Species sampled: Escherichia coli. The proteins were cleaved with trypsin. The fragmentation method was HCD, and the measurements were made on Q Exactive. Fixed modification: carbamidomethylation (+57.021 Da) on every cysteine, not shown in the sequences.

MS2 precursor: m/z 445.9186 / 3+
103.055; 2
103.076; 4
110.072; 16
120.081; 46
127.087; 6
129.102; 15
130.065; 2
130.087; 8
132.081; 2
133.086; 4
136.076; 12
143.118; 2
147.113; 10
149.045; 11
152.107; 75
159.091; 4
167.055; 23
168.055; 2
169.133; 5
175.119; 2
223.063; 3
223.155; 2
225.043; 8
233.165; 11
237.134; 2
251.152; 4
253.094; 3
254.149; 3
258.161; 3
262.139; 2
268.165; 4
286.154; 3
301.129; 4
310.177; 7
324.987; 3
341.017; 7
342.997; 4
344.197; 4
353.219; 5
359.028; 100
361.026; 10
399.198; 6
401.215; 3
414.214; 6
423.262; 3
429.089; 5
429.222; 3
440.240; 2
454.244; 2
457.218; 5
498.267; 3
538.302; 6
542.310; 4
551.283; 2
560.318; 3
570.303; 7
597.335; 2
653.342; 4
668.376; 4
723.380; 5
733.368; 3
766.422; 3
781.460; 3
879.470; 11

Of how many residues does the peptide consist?
The peptide is 10 residues long.

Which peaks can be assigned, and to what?
| m/z | ion |
|---|---|
| 147.113 | y1 |
| 310.177 | y2 |
| 423.262 | y3 |
| 560.318 | y4 |
| 723.380 | y5 |
| 879.470 | y7 |
| 440.240 | y7++ |
| 538.302 | y8++ |
| 129.102 | y1-H2O |
| 130.087 | y1-NH3 |
| 542.310 | y4-H2O |
| 233.165 | a2 |
| 668.376 | p++ |
| 353.219 | int. K(cr)GV |
| 401.215 | int. FK(cr)G |
| 414.214 | int. YHL |
| 457.218 | int. GVYH |
| 110.072 | immonium H |
| 120.081 | immonium F |
| 136.076 | immonium Y |

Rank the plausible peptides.
#1 LFK(cr)GVYHLYK, confident, 99%